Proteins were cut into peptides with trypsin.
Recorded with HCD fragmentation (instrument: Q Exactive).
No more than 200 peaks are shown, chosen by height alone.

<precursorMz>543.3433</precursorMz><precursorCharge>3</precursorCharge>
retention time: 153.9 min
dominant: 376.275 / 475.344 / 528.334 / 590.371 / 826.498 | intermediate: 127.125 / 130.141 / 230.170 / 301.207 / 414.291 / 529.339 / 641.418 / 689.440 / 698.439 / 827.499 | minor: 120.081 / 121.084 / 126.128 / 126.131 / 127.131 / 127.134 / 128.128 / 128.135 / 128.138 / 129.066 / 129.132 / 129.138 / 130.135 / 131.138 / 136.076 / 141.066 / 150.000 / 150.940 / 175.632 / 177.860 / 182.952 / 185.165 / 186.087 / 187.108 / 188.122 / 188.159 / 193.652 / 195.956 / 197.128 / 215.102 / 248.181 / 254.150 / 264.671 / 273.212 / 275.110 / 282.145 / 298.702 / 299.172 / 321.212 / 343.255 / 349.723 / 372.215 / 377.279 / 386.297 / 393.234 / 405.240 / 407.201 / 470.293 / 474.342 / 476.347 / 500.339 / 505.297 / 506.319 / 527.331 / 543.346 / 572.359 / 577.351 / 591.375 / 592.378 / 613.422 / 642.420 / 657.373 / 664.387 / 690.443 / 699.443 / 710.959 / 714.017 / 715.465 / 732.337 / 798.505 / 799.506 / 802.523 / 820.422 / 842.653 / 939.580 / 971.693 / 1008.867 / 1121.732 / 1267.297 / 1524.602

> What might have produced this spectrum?
[+229.1629]-AINIGQLVDVK[+229.1629]
P(correct): 0.99

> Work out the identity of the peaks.
m/z 528.334: b3
m/z 475.344: y2
m/z 590.371: y3
m/z 826.498: b6
m/z 376.275: y1
m/z 698.439: b5
m/z 230.170: cleaved tag
m/z 689.440: y4
m/z 641.418: b4
m/z 414.291: b2
m/z 127.125: reporter
m/z 529.339: b3 iso1
m/z 301.207: b1
m/z 827.499: b6 iso1
m/z 130.141: reporter
m/z 591.375: y3 iso1
m/z 126.128: reporter
m/z 798.505: a6
m/z 129.138: reporter
m/z 131.138: reporter
m/z 130.135: reporter
m/z 128.135: reporter
m/z 186.087: internal GQ
m/z 699.443: b5 iso1
m/z 127.131: reporter
m/z 128.128: reporter
m/z 690.443: y4 iso1
m/z 476.347: y2 iso1
m/z 613.422: a4
m/z 500.339: a3
m/z 129.132: reporter
m/z 642.420: b4 iso1
m/z 799.506: a6 iso1
m/z 377.279: y1 iso1
m/z 386.297: a2
m/z 273.212: a1
m/z 802.523: y5
m/z 215.102: internal VD
m/z 543.346: parent+++
m/z 939.580: b7
m/z 572.359: y3-H2O
m/z 592.378: y3 iso2
m/z 299.172: internal IGQ
m/z 187.108: internal VD-CO
m/z 128.138: reporter
m/z 126.131: reporter
m/z 127.134: reporter

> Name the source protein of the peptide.
Protein RRP5 homolog (PDCD11, Q14690), residues 632 to 642.